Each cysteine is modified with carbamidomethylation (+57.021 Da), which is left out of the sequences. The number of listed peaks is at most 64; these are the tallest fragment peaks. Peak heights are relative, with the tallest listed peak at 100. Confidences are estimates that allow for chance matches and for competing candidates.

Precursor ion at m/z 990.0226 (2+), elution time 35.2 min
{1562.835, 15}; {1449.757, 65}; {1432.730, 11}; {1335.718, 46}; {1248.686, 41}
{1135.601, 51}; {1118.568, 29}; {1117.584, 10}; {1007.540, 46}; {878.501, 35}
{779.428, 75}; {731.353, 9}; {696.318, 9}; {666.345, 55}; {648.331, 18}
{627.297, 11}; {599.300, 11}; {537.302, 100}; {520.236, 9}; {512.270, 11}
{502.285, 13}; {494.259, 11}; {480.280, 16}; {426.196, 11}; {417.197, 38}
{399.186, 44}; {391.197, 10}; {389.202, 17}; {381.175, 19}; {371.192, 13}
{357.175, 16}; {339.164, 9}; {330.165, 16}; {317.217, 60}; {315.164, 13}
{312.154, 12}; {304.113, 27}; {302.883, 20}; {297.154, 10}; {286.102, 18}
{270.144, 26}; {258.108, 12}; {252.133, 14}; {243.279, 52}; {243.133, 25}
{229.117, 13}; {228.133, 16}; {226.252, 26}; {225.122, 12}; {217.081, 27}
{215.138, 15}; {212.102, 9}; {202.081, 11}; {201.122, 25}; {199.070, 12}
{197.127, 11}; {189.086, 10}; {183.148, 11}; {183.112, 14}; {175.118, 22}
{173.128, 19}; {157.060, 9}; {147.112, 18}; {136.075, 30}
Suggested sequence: LSSELNSLQEVLEGYK(me)R [highly likely, 85%]
Chemical formula: C86H143N23O30 | Calculated mass: 1978.0371 Da | Mass error: -3.3 ppm | Intensity explained: 78% | Neutral mass: 1978.031 Da | Residues whose order the peaks leave open: L1-S2, S3-E4, Y15-K16
Assignments:
  175.118 y1
  480.280 y3
  537.302 y4
  666.345 y5
  779.428 y6
  878.501 y7
  1007.540 y8
  1135.601 y9
  1248.686 y10
  1335.718 y11
  1449.757 y12
  1562.835 y13
  201.122 b2
  417.197 b4
  731.353 b7
  648.331 y5-18
  1117.584 y9-18
  1118.568 y9-17
  1432.730 y12-17
  183.112 b2-18
  270.144 b3-18
  399.186 b4-18
  512.270 b5-18
  627.297 b6-17
  173.128 a2
  389.202 a4
  189.086 int. SE-28
  199.070 int. SE-18
  202.081 int. NS
  215.138 int. EL-28
  217.081 int. SE
  225.122 int. EL-18
  228.133 int. LN
  229.117 int. EV
  243.133 int. EL
  258.108 int. QE
  286.102 int. SSE-18
  297.154 int. LNS-18
  304.113 int. SSE
  312.154 int. SEL-18
  315.164 int. LNS
  330.165 int. SEL
  339.164 int. ELN-18
  357.175 int. ELN
  371.192 int. LQE
  136.075 imm Y

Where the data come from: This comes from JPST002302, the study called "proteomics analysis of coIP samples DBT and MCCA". The sample material stems from Mus musculus. Conditions of this sample: genotype: wild type; treatment: anti-MCCA antibody pull-down. The sample was digested using trypsin. Instrument: Q Exactive; fragmentation: HCD.